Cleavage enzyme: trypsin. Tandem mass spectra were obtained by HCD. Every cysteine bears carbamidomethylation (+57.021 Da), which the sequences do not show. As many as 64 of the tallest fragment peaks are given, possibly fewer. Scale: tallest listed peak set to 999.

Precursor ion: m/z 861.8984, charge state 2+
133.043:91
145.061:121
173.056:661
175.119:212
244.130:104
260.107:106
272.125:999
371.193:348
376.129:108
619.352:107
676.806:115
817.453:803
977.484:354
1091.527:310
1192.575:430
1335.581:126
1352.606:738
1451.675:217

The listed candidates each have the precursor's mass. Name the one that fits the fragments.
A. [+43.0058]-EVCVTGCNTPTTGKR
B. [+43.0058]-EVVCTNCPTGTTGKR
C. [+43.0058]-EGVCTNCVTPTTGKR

B, [+43.0058]-EVVCTNCPTGTTGKR. Count the b and y ions that match: 6 for A, 12 for B and 2 for C.

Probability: 0.99
Fragment assignments: y1 = 175.119, y6 = 619.352, y8 = 817.453, y9 = 977.484, y10 = 1091.527, y11 = 1192.575, y12 = 1352.606, y12²⁺ = 676.806, y13 = 1451.675, b1 = 173.056, b2 = 272.125, b3 = 371.193, y12-NH3 = 1335.581, a1 = 145.061, a2 = 244.130, int. VC = 260.107, int. CTN = 376.129, imm C(cam) = 133.043